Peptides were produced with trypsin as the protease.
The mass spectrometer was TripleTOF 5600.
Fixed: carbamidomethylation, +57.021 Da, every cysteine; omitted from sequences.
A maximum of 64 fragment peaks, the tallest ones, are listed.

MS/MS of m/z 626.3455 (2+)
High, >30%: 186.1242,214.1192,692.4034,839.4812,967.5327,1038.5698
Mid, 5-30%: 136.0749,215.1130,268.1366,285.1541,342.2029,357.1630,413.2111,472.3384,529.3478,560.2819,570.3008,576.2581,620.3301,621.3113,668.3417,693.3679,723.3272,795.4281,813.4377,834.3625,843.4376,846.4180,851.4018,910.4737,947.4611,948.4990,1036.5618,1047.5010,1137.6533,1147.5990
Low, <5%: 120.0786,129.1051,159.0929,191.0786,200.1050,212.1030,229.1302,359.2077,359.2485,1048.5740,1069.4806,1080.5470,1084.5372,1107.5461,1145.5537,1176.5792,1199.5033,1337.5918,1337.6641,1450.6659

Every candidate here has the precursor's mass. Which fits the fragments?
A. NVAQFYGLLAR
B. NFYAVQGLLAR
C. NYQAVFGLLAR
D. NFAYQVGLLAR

A, i.e. NVAQFYGLLAR. Totals of matched b and y ions: 10 for A, 2 for B, 2 for C and 2 for D.

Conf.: 0.99
Peak identities:
  529.3478 y5
  692.4034 y6
  839.4812 y7
  967.5327 y8
  1038.5698 y9
  1137.6533 y10
  214.1192 b2
  285.1541 b3
  413.2111 b4
  560.2819 b5
  229.1302 y2-NH3
  186.1242 a2
  120.0786 Imm-F
  136.0749 Imm-Y